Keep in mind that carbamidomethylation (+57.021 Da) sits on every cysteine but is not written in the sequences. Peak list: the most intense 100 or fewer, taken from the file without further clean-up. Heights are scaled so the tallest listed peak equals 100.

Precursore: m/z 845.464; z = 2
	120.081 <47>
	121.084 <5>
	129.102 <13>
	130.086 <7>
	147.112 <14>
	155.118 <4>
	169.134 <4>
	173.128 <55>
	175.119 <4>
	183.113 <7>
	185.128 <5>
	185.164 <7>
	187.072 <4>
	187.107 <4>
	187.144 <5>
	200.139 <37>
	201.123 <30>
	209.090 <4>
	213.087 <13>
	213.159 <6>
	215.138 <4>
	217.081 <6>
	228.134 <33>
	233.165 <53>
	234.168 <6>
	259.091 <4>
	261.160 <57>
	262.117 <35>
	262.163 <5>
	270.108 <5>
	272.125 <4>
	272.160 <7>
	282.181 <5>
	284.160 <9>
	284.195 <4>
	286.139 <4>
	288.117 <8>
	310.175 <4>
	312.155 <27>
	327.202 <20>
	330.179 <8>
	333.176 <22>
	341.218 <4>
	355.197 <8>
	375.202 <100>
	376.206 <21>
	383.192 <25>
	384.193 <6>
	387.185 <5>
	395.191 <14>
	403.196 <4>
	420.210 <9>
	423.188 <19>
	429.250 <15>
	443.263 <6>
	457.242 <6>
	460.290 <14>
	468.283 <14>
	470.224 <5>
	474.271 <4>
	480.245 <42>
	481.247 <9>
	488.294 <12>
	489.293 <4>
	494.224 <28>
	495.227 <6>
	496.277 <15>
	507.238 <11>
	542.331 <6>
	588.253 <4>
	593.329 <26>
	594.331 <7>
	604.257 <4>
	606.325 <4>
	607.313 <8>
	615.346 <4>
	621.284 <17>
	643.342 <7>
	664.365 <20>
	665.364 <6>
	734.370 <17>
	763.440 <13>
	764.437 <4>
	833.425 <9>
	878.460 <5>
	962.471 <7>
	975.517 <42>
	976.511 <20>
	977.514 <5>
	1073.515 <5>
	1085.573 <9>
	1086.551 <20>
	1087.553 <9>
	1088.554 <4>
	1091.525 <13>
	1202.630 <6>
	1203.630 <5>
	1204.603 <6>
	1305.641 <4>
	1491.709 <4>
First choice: LFNLVQPDVALFGEK
P(correct): 0.99
Close rivals: -
PTMs: none | Explained intensity: 52% | Bond coverage: 11 of 14 | Protein match: Pantothenate synthetase (panC, B4EUD2) | Taxon: Proteus mirabilis
Assigned peaks: imm F = 120.081, imm F M+1 = 121.084, y1-H2O = 129.102, y1-NH3 = 130.086, y1 = 147.112, a2 = 233.165, a2 M+1 = 234.168, b2 = 261.160, b2 M+1 = 262.163, VAL internal = 284.195, DVA internal = 286.139, PDV internal = 312.155, NLV internal = 327.202, y3 = 333.176, LVQ internal = 341.218, b3 = 375.202, b3 M+1 = 376.206, PDVA internal = 383.192, PDVA internal M+1 = 384.193, FNLV internal = 474.271, y4 = 480.245, y4 M+1 = 481.247, PDVAL internal = 496.277, y5 = 593.329, y5 M+1 = 594.331, PDVALF internal = 643.342, y6 = 664.365, y6 M+1 = 665.364, y7 = 763.440, y7 M+1 = 764.437, y8 = 878.460, y9 = 975.517, y10-H2O = 1085.573, y10-NH3 = 1086.551, y10-NH3 M+1 = 1087.553, y10-NH3 M+2 = 1088.554, y11 = 1202.630, y11 M+1 = 1203.630
Looks chimeric with: SLADTLEEVLNSSADK/2 at m/z 846.42, with b2 = 201.123, b3 = 272.160, b4 = 387.185, y4 = 420.210, y5 = 507.238, y6 = 621.284, y7 = 734.370, y10 = 1091.525, y11 = 1204.603, y14 = 1491.709

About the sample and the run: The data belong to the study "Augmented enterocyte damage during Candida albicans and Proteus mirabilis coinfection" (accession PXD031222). Species in the dataset: Candida albicans and Proteus mirabilis HI4320. Experimental condition: strain: HI4320; medium: KBM cell culture medium; treatment: none (unconditioned medium); time: 5 h. The sample was digested using trypsin. Instrument | Q Exactive HF.